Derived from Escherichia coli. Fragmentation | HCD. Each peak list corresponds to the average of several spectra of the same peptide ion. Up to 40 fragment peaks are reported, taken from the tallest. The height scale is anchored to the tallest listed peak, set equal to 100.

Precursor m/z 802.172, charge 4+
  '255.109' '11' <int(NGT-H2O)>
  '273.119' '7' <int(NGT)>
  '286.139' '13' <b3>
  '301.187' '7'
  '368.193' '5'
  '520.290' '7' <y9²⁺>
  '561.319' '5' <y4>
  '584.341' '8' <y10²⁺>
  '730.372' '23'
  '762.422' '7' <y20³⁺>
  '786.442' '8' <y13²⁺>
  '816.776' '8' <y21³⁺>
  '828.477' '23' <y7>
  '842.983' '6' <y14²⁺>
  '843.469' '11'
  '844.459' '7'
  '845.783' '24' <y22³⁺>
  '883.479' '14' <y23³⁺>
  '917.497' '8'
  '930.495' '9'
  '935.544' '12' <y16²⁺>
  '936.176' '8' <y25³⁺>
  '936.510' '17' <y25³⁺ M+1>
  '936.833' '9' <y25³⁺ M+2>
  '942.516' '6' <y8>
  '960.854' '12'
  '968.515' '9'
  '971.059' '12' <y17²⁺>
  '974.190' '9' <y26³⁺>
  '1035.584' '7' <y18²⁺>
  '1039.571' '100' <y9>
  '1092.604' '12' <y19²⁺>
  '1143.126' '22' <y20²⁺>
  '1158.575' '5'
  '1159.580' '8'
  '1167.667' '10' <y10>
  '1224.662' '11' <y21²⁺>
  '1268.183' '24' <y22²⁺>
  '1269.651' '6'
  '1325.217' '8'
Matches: {"DAVNGTISYTNEAGKIYQLKPNPAVLIC(cam)R": 0.99}
Modified residues: carbamidomethylation on C28; Molecular formula: C141H229N39O44S; Bond coverage: 17 of 28; Taxon: Escherichia coli; Stretches of unproven order: D1-V3, G5-T6, G14-K15, Y17-L19, P23-V25, L26-R29